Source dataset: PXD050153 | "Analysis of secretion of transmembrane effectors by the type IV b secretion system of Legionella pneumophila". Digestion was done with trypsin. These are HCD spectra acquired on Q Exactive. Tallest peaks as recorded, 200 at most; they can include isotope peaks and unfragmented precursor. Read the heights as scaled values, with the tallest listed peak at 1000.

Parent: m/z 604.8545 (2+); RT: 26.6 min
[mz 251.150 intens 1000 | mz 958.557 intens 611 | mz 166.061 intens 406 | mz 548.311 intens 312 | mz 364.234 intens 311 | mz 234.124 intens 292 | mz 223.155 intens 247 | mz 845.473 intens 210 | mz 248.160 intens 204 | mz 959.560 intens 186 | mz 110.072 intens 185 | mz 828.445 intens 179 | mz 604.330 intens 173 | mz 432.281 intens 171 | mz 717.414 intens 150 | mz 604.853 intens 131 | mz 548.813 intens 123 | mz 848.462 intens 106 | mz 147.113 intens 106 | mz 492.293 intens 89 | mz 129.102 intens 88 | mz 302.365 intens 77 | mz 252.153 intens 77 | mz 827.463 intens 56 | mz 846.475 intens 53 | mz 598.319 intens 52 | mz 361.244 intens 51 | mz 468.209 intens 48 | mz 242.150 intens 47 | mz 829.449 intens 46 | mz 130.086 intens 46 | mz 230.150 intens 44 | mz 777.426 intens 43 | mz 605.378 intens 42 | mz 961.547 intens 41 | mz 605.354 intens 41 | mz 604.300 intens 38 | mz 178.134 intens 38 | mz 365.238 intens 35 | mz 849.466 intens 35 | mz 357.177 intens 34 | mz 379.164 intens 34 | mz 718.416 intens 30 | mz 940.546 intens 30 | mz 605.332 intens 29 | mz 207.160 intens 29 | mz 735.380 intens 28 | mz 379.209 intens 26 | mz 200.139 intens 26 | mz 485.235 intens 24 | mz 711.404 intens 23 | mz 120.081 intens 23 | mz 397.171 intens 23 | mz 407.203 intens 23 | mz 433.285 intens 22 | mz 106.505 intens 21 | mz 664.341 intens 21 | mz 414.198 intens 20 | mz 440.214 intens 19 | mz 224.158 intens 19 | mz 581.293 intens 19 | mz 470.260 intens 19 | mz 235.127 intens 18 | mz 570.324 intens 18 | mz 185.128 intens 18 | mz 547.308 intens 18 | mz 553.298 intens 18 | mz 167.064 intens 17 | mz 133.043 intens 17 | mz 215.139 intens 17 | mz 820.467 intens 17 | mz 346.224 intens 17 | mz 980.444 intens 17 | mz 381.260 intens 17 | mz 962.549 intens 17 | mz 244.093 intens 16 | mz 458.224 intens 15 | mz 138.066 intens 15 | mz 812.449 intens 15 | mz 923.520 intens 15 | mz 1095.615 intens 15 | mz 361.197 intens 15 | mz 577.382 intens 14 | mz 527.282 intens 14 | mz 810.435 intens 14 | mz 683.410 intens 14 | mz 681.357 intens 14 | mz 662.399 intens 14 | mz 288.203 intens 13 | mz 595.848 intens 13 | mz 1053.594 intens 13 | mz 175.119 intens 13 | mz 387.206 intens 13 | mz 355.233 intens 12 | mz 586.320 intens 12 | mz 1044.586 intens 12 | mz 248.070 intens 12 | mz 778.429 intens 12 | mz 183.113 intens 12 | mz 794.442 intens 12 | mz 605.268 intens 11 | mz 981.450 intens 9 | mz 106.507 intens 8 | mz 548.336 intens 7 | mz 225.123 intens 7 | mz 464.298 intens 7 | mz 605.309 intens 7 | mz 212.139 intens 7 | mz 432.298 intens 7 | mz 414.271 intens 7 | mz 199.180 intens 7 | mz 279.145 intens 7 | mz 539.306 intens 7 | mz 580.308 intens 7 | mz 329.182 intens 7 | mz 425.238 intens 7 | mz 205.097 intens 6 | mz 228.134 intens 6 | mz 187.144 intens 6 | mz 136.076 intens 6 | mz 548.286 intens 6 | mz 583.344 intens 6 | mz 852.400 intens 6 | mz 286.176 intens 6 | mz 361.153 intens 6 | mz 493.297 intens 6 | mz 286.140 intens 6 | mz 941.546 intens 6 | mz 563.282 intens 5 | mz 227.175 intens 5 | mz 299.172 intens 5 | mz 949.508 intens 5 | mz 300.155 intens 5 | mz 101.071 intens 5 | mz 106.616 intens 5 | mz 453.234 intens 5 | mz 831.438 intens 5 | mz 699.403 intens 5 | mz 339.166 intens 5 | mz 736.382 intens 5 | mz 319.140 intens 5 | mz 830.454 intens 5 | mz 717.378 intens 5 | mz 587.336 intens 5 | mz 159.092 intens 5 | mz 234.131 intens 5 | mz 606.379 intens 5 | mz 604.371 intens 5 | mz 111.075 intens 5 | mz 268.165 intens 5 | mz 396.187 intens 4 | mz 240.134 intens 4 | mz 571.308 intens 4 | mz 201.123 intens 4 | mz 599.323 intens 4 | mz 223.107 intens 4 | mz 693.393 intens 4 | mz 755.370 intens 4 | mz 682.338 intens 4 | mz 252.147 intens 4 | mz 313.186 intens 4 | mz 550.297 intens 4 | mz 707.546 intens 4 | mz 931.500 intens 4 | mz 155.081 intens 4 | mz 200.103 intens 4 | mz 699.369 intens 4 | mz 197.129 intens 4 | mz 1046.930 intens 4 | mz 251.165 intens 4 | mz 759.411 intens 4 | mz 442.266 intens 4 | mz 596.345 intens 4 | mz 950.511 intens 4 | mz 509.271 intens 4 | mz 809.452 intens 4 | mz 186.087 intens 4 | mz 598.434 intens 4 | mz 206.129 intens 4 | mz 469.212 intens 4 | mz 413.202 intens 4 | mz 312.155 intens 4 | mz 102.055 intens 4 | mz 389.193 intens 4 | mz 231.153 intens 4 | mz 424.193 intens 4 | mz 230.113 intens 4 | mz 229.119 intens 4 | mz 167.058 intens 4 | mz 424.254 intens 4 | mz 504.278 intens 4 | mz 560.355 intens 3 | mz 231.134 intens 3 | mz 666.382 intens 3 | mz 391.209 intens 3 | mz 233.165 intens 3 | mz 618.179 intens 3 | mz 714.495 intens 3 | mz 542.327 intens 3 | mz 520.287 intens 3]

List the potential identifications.
IHIQLGDALTK (secure)

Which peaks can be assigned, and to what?
147.113 y(1) | 248.160 y(2) | 361.244 y(3) | 432.281 y(4) | 547.308 y(5) | 717.414 y(7) | 845.473 y(8) | 958.557 y(9) | 1095.615 y(10) | 548.311 y(10) 2+ | 251.150 b(2) | 364.234 b(3) | 492.293 b(4) | 662.399 b(6) | 777.426 b(7) | 848.462 b(8) | 961.547 b(9) | 129.102 y(1)-H2O | 130.086 y(1)-NH3 | 230.150 y(2)-H2O | 231.134 y(2)-NH3 | 414.271 y(4)-H2O | 586.320 y(6)-H2O | 699.403 y(7)-H2O | 827.463 y(8)-H2O | 828.445 y(8)-NH3 | 940.546 y(9)-H2O | 539.306 y(10)-H2O 2+ | 346.224 b(3)-H2O | 759.411 b(7)-H2O | 831.438 b(8)-NH3 | 1044.586 b(10)-H2O | 223.155 a(2) | 464.298 a(4) | 820.467 a(8) | 595.848 parent-H2O 2+ | 604.853 parent 2+ | 185.128 int. AL | 187.144 int. LT-CO | 197.129 int. LT-H2O | 215.139 int. LT | 242.150 int. IQ | 244.093 int. GDA | 268.165 int. ALT-H2O | 286.140 int. LGD | 286.176 int. ALT | 299.172 int. QLG | 300.155 int. DAL | 355.233 int. IQL | 357.177 int. LGDA | 379.209 int. HIQ | 414.198 int. QLGD | 101.071 Q immonium | 110.072 H immonium | 111.075 H immonium 13C | 224.158 a(2) 13C | 231.153 y(2)-H2O 13C | 252.153 b(2) 13C | 365.238 b(3) 13C | 433.285 y(4) 13C | 493.297 b(4) 13C | 548.813 y(10) 2+ 13C | 596.345 parent-H2O 2+ 13C | 718.416 y(7) 13C | 778.429 b(7) 13C | 829.449 y(8)-NH3 13C | 830.454 y(8)-NH3 13C2 | 846.475 y(8) 13C | 849.466 b(8) 13C | 941.546 y(9)-H2O 13C | 959.560 y(9) 13C | 962.549 b(9) 13C

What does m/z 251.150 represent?
The peak at m/z 251.150 belongs to b(2), i.e. the first 2 residues (IH), charge 1+.